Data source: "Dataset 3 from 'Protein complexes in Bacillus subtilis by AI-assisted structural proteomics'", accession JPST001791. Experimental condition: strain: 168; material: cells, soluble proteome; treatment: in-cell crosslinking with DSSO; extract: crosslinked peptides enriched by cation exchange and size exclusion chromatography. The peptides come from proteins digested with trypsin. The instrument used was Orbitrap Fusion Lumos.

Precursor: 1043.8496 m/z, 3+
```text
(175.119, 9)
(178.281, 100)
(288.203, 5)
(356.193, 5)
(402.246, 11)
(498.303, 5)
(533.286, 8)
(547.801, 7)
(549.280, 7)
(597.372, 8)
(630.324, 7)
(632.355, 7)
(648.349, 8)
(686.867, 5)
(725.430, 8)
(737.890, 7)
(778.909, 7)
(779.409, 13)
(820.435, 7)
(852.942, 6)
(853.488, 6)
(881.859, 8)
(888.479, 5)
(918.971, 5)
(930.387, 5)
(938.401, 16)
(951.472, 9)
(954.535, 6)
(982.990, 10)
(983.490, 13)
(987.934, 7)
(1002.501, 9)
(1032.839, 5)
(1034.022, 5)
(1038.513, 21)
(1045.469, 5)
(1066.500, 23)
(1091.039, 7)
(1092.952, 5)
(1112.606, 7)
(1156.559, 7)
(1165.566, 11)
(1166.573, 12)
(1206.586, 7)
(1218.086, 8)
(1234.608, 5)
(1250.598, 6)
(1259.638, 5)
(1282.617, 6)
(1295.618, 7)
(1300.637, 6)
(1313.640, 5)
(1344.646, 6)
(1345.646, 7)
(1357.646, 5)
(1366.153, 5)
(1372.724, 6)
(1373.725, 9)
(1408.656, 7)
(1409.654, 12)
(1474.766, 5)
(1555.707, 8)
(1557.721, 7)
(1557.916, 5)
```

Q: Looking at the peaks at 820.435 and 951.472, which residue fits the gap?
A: Subtraction gives 131.037, which matches the residue mass of methionine (M) (131.040).

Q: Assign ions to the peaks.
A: 1066.500 -> y9 | 983.490 -> b17^2 iso1 | 1409.654 -> y12 iso1 | 1166.573 -> y10 iso1 | 1165.566 -> y10 | 402.246 -> y3 | 982.990 -> b17^2 | 1373.725 -> b12 iso1 | 175.119 -> y1 | 1002.501 -> y9-CH4SO | 951.472 -> y8 | 597.372 -> b5 | 725.430 -> b6 | 648.349 -> y5 | 549.280 -> y4 | 1408.656 -> y12 | 1112.606 -> b10 | 820.435 -> y7 | 547.801 -> b10-H2O^2 | 630.324 -> b11^2 | 778.909 -> b14-H2O^2 | 852.942 -> b15-NH3^2 | 1372.724 -> b12 | 1282.617 -> b23-NH3^2 | 954.535 -> b8 | 853.488 -> b7 | 498.303 -> b4 | 686.867 -> b12^2 | 288.203 -> y2 | 1259.638 -> b11 | 356.193 -> int. VQQ

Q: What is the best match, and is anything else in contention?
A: RLVEVQQTSAM[Oxidation]LTTFNEVDMTAVM[Oxidation]NLR
Estimated confidence: 90%
Competing matches: RLVEVQQTSAM[Oxidation]LTTFNEVDM[Oxidation]TAVMNLR, 5%
The doubt is over which residue is modified.

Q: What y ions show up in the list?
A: y1, y2, y3, y4, y5, y7, y8, y9, y10 and y12.